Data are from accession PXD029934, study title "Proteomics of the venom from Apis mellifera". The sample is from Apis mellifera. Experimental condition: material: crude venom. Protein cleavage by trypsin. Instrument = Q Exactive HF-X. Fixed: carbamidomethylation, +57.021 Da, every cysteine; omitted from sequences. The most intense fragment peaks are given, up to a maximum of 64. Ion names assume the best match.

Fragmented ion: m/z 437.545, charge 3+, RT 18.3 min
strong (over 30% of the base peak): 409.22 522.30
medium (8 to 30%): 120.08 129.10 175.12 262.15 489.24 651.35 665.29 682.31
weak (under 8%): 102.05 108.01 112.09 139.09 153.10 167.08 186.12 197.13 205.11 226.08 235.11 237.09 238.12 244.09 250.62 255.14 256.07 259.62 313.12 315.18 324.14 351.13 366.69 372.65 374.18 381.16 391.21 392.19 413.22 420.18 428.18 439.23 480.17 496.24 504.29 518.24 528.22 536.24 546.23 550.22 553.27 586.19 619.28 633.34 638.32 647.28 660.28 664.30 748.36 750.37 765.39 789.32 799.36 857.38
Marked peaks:
175.12: y1
262.15: y2
409.22: y3
205.11: y3^2
522.30: y4
651.35: y5
765.39: y6
186.12: b2
546.23: b5
660.28: b6
789.32: b7
391.21: y3-H2O
392.19: y3-NH3
504.29: y4-H2O
633.34: y5-H2O
748.36: y6-NH3
528.22: b5-H2O
518.24: a5
226.08: internal NE-H2O
235.11: internal FS
244.09: internal NE
112.09: R-NH3 immonium
120.08: F immonium
Putative IDs:
  GKCP[+15.9949]SNEIFSR | 70%